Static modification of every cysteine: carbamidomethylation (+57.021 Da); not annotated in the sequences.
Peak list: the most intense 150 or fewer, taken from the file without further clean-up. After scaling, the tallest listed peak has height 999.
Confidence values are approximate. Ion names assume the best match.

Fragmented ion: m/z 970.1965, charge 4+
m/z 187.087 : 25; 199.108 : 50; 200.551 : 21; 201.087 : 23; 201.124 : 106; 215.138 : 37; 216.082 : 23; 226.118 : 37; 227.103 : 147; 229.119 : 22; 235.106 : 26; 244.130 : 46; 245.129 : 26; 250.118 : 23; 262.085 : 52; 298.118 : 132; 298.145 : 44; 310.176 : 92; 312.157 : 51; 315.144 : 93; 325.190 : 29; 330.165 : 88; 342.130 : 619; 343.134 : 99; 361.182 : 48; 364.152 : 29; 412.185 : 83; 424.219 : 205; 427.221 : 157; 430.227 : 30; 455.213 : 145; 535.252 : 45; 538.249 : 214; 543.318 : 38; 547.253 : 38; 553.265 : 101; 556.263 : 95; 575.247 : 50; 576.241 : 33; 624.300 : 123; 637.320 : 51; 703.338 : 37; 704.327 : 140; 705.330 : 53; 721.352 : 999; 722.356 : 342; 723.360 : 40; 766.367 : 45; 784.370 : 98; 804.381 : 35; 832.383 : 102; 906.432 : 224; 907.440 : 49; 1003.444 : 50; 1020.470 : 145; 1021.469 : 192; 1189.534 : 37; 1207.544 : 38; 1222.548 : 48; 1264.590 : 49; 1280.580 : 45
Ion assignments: 310.18 -> y2 +YK, 424.22 -> y3 +N, 553.27 -> y4 +E, 624.30 -> y5 +A, 721.35 -> y6 +P, 361.18 -> y6(2+), 906.43 -> y8 +GQ, 1020.47 -> y9 +N, 244.13 -> b2 +DK, 430.23 -> b4 +VS, 543.32 -> b5 +L, 804.38 -> b7 +TC, 1280.58 -> b11, 535.25 -> y4-H2O, 703.34 -> y6-H2O, 704.33 -> y6-NH3, 832.38 -> y7-NH3, 1003.44 -> y9-NH3, 1189.53 -> y10-NH3, 226.12 -> b2-H2O, 227.10 -> b2-NH3, 325.19 -> b3-H2O, 201.09 -> internal-AE, 201.12 -> internal-SL, 215.14 -> internal-LT, 229.12 -> internal-DI, 245.13 -> internal-FP, 262.09 -> internal-TC, 312.16 -> internal-ITD-H2O, 315.14 -> internal-WQ, 330.17 -> internal-ITD, 342.13 -> internal-PED, 364.15 -> internal-TDF, 412.19 -> internal-PAEN, 455.21 -> internal-PEDI, 556.26 -> internal-PEDIT, 575.25 -> internal-PAENY, 343.13 -> internal-PED iso1, 705.33 -> y6-NH3 iso1, 722.36 -> y6 iso1, 723.36 -> y6 iso2, 907.44 -> y8 iso1
Likeliest peptide: DKVSLTCM[+15.9949]ITDFFPEDITVEWQWNGQPAENYK [moderate, 80%]; else DKVSLTCMITDFFPEDITVEWQW[+15.9949]NGQPAENYK [very weak, 5%]
The peaks do not settle the modification site.

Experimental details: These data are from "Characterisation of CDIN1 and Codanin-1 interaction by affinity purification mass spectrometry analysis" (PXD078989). Sample from Homo sapiens. The study asks which proteins interact with endogenous CDIN1, a protein mutated in congenital dyserythropoietic anaemia type I, in an erythroid cell line. It also characterises the CDIN1–Codanin-1 complex as an RNA nuclease. Affinity purification mass spectrometry used HUDEP-2 cells with endogenously 3xFLAG-tagged CDIN1, compared against untagged wild-type cells. Experimental condition: strain: HUDEP-2. Digested with trypsin. Acquisition details: instrument Q Exactive, fragmentation HCD.